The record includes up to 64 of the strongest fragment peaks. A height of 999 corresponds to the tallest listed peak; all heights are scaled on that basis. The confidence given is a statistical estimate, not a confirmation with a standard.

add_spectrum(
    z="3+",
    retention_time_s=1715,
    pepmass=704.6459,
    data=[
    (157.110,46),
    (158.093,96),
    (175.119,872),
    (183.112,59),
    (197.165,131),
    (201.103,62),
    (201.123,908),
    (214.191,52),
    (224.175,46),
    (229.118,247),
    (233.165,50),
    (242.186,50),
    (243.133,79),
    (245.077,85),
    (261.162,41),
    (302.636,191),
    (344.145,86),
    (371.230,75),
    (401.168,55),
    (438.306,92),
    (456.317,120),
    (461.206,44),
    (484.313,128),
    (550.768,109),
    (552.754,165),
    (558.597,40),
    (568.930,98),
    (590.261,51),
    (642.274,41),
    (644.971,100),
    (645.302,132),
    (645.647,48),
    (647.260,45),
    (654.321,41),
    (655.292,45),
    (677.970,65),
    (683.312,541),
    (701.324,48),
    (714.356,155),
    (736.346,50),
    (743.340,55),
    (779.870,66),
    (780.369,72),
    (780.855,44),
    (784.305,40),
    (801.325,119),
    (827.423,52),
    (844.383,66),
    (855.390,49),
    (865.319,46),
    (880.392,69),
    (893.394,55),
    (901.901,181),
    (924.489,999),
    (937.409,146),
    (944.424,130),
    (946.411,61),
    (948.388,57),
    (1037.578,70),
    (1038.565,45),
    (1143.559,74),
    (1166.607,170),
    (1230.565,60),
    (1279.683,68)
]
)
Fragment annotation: y1-H2O+ = 157.110; y1-NH3+ = 158.093; y1+ = 175.119; a2+ = 201.123; b2+ = 229.118; b3+ = 344.145; b9++ = 550.768; y10++ = 642.274; y5-CH4SO+ = 647.260; b6-H2O+ = 655.292; p-CH4SO+++ = 683.312; y7-CH4SO+ = 801.325; y7+ = 865.319; b8+ = 944.424; b10-NH3+ = 1230.565
Call: DLDESLRDRFPGC[Carbamidomethyl]M[Oxidation]NDR
Confidence: probable, 90%
Elemental formula: C84H134N28O32S2; Precursor error: -0.1 ppm

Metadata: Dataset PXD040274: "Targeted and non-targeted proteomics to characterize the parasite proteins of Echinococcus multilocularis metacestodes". Origin (species): Echinococcus multilocularis. The study characterises the proteome of in vitro grown Echinococcus multilocularis metacestodes, comparing vesicle tissue, vesicle fluid and conditioned culture medium, plus vesicle fluid from infected mice, and uses targeted proteomics to follow uptake of HA-tagged antigen B subunits. The sample: material: metacestode vesicle tissue; method: nanoLC C18, Q Exactive, data-dependent label-free. The protease here was trypsin. The spectra were recorded with HCD fragmentation.